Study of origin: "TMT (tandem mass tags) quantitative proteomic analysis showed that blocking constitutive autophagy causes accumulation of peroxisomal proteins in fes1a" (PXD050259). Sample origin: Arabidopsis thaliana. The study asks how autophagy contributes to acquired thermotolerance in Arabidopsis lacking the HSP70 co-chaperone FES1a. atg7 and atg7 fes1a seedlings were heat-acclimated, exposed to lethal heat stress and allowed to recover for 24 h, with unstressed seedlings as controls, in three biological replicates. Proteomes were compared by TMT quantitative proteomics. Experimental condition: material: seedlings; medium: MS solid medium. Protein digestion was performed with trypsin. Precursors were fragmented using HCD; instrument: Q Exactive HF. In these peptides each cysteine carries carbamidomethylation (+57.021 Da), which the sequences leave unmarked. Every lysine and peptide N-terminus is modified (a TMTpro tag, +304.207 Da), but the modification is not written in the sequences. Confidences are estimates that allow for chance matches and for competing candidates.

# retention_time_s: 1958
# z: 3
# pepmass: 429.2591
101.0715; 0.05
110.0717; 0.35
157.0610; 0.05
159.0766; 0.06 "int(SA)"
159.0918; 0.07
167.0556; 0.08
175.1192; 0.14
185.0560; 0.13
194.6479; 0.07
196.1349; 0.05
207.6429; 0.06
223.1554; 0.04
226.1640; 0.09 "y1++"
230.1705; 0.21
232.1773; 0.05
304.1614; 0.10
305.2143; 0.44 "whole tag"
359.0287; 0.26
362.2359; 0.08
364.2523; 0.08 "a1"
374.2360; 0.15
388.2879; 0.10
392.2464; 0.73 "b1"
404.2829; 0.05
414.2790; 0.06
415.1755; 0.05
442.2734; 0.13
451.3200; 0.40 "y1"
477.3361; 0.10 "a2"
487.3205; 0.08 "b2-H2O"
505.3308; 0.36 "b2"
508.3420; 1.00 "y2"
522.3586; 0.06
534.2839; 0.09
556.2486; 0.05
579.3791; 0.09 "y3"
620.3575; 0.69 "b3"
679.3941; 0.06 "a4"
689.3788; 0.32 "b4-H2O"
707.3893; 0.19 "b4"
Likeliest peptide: SLDSAGK
Estimated probability: 99%
Elemental formula: C43[13C]14H98N10[15N]4O18
Theoretical neutral mass: 1284.7535 Da
Precursor mass error: +1.6 ppm
Bond coverage: 6 of 6
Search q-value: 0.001
Neutral mass: 1284.755 Da
Order not shown by the fragments: none